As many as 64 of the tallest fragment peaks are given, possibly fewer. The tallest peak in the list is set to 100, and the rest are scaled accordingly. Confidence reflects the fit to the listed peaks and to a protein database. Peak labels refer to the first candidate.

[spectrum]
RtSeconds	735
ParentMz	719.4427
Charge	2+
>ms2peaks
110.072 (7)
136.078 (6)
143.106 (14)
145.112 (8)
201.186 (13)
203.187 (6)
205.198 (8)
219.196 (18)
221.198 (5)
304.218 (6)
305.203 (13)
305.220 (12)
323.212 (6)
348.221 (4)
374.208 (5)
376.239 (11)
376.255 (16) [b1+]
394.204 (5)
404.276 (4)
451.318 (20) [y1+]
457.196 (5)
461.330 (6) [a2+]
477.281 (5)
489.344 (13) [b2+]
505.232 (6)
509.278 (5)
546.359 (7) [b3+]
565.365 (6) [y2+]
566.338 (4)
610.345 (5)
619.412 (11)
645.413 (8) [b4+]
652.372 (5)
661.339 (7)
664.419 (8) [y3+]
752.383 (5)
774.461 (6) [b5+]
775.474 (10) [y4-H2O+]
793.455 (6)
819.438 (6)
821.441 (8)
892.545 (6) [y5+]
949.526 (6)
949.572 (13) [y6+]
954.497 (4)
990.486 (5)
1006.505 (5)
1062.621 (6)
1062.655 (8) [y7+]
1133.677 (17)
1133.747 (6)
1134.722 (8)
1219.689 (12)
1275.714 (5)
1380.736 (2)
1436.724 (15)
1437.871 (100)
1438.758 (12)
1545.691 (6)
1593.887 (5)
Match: (itraq8)-AIGVEVNK(itraq8) - 0.99
Mods: an iTRAQ 8-plex tag on the N-terminus and an iTRAQ 8-plex tag on K8 | Explained intensity: 22% | Bond coverage: 7 of 7 | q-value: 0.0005 | Residues the ladder does not order: none

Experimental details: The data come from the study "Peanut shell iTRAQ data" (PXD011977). Taxon: Arachis hypogaea. Recorded for this sample: run type: fraction series; material: shell; extract: high-pH reversed-phase peptide fraction; itraq channels: mixed treatment conditions. The peptides result from digestion with trypsin. Spectra were acquired on TripleTOF 5600.